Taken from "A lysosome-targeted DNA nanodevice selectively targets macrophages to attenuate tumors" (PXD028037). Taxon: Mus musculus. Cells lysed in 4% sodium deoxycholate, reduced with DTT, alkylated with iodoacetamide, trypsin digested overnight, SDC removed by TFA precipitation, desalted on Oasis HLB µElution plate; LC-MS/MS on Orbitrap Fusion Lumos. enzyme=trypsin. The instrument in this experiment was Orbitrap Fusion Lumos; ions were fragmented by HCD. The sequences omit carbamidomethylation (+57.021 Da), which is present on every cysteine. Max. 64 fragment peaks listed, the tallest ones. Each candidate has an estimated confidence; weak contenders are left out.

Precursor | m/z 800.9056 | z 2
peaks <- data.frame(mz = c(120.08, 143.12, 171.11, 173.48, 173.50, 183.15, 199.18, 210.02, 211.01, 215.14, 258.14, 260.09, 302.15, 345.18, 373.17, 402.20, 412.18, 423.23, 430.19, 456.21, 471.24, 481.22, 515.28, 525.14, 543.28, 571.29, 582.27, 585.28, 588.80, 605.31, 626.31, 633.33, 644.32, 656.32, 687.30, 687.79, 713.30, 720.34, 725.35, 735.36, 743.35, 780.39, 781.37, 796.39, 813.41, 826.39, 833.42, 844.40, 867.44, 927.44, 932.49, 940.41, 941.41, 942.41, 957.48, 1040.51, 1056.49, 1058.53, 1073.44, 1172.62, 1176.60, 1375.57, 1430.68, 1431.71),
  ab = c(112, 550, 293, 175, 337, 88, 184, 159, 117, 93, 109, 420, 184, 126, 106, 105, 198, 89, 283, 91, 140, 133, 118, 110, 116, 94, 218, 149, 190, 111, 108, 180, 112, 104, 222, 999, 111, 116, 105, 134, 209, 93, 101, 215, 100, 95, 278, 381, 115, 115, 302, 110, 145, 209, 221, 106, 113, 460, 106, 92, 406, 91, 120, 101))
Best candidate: GISGDITLTSANHAMI [very high, 99%]
Molecular formula: C67H113N19O24S; Mass error: +2.5 ppm; Matched intensity: 40%; Bonds covered: 11 of 15; Order taken from the database: G1-I2, G4-D5, H13-M15
Annotation:
y4 471.24
y5 585.28
y6 656.32
y7 743.35
y8 844.40
y9 957.48
y10 1058.53
y14 1430.68
b2 171.11
b3 258.14
b5 430.19
b6 543.28
b7 644.32
b15++ 735.36
y8-H2O 826.39
y10-H2O 1040.51
b5-H2O 412.18
b7-H2O 626.31
a2 143.12
a5 402.20
a6 515.28
internal SGD 260.09
internal ISGD 373.17